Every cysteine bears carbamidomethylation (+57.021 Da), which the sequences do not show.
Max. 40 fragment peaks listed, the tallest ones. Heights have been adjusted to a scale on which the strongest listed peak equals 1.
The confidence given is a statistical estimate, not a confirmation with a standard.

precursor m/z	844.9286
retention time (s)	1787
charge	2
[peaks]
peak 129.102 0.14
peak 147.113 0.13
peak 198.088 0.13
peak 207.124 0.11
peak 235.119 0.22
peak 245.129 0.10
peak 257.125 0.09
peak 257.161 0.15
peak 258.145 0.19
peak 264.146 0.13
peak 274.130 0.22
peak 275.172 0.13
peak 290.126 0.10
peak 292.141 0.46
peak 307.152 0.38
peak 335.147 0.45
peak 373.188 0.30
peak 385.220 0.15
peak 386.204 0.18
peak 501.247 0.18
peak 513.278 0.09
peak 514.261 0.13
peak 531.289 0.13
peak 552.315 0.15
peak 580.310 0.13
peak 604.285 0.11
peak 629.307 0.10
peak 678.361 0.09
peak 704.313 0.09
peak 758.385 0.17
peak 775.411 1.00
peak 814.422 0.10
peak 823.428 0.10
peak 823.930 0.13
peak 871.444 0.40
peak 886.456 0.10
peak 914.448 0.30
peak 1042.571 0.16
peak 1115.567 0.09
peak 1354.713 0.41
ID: (+43.01)-GPHPSQGPIPFQQQK, probability 99%
Molecular formula: C75H113N23O22
Theoretical neutral mass: 1687.8431 Da
Intensity explained: 76%
Neutral mass: 1687.843 Da
Residues the ladder does not order: G1-P2, P4-Q6, P8-I9
Fragment matches:
| m/z | ion |
|---|---|
| 129.102 | y1-H2O |
| 147.113 | y1 |
| 198.088 | b2 |
| 207.124 | internal PH-CO |
| 235.119 | internal PH |
| 245.129 | internal PF |
| 257.125 | internal QQ |
| 257.161 | y2-H2O |
| 258.145 | y2-NH3 |
| 275.172 | y2 |
| 307.152 | a3 |
| 335.147 | b3 |
| 373.188 | internal PFQ |
| 385.220 | y3-H2O |
| 386.204 | y3-NH3 |
| 501.247 | internal PFQQ |
| 513.278 | y9-NH3 2+ |
| 514.261 | y4-NH3 |
| 531.289 | y4 |
| 580.310 | internal PSQGPI |
| 604.285 | internal PHPSQG |
| 629.307 | internal PFQQQ |
| 678.361 | y5 |
| 704.313 | b7 |
| 758.385 | y6-NH3 |
| 775.411 | y6 |
| 886.456 | a9 |
| 914.448 | b9 |
| 1042.571 | y9 |
| 1354.713 | y12 |

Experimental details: Organism of origin: Homo sapiens. Recorded for this sample: clinical group: histologically normal; time: adult; material: monocytes; extract: basic reversed-phase peptide fractionation; method: basic reversed-phase fractionation, LTQ Orbitrap Elite; fraction: 09. Peptides were generated by digestion with trypsin. Fragmentation | HCD.